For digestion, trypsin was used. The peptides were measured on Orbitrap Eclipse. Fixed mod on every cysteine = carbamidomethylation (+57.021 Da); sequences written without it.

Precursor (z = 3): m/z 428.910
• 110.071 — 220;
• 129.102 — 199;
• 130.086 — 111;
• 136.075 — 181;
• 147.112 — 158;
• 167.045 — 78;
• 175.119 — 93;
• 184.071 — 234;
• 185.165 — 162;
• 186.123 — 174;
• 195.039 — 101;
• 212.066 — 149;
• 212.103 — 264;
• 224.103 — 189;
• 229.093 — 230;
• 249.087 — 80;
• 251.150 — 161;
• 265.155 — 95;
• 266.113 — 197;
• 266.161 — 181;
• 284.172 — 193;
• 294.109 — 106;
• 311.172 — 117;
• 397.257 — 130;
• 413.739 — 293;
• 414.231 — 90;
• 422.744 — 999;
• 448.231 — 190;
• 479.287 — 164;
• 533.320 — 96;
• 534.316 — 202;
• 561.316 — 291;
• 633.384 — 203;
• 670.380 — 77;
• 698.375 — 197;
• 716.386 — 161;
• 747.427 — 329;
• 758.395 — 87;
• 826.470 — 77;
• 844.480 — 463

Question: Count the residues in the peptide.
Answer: 11 residues in total.

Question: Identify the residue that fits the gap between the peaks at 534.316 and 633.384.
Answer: With a residue mass of 99.068, valine (V) matches the gap of 99.068.

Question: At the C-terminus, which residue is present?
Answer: That is lysine (K).

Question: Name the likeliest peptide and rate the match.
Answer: NNVLPNVHLHK
Assignment confidence: confident

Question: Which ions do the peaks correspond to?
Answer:
| m/z | ion |
|---|---|
| 422.744 | y7²⁺ |
| 844.480 | y7 |
| 747.427 | y6 |
| 561.316 | internal-PNVHL |
| 212.103 | internal-PN |
| 229.093 | b2 |
| 110.071 | immonium H |
| 633.384 | y5 |
| 534.316 | y4 |
| 129.102 | y1-H2O |
| 698.375 | internal-PNVHLH |
| 284.172 | y2 |
| 448.231 | internal-PNVH |
| 266.161 | y2-H2O |
| 479.287 | y8²⁺ |
| 251.150 | internal-HL |
| 147.112 | y1 |
| 212.066 | b2-NH3 |
| 397.257 | y3 |
| 311.172 | internal-PNV |
| 130.086 | y1-NH3 |
| 414.231 | y7-NH3²⁺ |

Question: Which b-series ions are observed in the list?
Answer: b2.

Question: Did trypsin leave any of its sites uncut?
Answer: Missed cleavages: none.